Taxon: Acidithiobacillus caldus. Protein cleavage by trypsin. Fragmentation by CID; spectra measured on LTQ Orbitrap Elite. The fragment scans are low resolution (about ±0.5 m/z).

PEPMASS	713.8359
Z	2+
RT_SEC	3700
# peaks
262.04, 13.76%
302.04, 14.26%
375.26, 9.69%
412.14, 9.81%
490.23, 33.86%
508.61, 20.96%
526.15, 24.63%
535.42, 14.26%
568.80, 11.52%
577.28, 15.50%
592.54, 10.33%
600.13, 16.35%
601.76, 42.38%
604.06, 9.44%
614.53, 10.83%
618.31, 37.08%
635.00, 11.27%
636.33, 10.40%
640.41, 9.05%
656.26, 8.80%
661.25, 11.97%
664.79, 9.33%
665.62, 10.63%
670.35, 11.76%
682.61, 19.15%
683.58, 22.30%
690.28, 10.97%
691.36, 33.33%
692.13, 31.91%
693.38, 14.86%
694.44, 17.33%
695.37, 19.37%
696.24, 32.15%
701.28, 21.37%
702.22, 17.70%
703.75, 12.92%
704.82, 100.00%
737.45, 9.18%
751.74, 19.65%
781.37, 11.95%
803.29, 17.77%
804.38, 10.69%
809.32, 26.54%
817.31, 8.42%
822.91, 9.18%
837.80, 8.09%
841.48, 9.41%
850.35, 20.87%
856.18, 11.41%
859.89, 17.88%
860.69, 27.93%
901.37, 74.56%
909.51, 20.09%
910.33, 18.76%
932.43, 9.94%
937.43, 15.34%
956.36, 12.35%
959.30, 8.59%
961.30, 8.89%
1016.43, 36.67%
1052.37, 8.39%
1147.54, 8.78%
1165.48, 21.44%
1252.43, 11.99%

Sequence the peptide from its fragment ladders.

The neutral mass is 1425.657 Da for the 2+ precursor at m/z 713.8359.

The y ladder begins at 19.018 (water plus a proton) and is read from the C-terminus:
y2 262.04: +243.02 = possibly D + K/Q, or E + N, or G + W, or R + S
y3 375.26: +113.22 = L/I
y4 490.23: +114.97 = D
y5 618.31: +128.08 = K/Q
y6 804.38: +186.07 = W
y7 901.37: +96.99 = P
y8 1016.43: +115.06 = D
Subtracting the last y ion from MH+: 410.23 = a gap (residues unknown)

Reading from the N-terminal end, the b series starts at a proton (1.007):
b 526.15: +525.14 = a gap (residues unknown)
b 809.32: +283.17 = possibly P + W
b 937.43: +128.11 = K/Q
b 1052.37: +114.94 = D
b 1165.48: +113.11 = L/I
b 1252.43: +86.95 = S
The gap from the last b ion to the whole peptide (MH+, less water) is 156.22, which corresponds to R

That gives [gap 410.23]DPW(K/Q)DLSR; these steps do not settle the rest. L is written for L/I.

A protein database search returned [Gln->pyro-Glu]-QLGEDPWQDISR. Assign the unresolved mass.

[Gln->pyro-Glu]-QLGE accounts for the 410.23 gap (calc. 410.180).
Its calculated mass is 1425.652 Da, and the precursor gives 1425.657.

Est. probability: 0.99
Fragment ions:
262.04  y2+
375.26  y3+
490.23  y4+
618.31  y5+
804.38  y6+
901.37  y7+
1016.43  y8+
601.76  y10++
526.15  b5+
809.32  b7+
937.43  b8+
1052.37  b9+
1165.48  b10+
1252.43  b11+
1147.54  b10-H2O+
781.37  a7+
704.82  precursor-H2O++